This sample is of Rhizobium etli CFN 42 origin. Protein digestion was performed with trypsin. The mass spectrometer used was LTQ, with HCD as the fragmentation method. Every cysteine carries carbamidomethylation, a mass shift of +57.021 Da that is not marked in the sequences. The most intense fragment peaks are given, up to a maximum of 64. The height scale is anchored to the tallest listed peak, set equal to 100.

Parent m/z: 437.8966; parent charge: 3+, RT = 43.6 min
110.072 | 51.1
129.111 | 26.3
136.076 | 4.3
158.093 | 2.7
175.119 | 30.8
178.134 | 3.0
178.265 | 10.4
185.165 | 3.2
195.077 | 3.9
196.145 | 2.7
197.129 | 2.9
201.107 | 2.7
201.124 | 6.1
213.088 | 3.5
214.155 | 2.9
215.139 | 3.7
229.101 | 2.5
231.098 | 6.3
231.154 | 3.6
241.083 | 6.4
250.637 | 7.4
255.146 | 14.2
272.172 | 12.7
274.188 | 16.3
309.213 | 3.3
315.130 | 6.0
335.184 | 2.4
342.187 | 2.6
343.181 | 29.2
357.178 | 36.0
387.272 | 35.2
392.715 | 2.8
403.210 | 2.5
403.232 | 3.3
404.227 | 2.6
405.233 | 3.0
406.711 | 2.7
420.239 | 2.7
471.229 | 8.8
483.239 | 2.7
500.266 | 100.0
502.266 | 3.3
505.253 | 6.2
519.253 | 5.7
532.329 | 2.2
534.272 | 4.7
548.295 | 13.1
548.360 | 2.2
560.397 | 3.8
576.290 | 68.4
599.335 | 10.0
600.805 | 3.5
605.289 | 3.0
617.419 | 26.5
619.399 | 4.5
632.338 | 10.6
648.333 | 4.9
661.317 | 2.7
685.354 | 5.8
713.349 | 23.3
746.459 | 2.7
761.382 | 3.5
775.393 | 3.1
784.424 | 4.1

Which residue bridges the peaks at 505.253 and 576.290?
Measured gap 71.037 versus residue mass 71.037: a match to alanine (A).

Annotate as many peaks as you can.
175.119 = y1; 272.172 = y2; 403.210 = y3; 500.266 = y4; 250.637 = y4^2+; 599.335 = y5; 342.187 = b3; 505.253 = b4; 576.290 = b5; 713.349 = b6; 357.178 = b6^2+; 406.711 = b7^2+; 158.093 = y1-NH3; 255.146 = y2-NH3; 483.239 = y4-NH3; 548.295 = a5; 685.354 = a6; 197.129 = internal-VP; 201.107 = internal-PM-CO; 229.101 = internal-PM; 110.072 = imm H; 136.076 = imm Y

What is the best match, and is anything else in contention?
RQGYAHVPMPR - high, 99%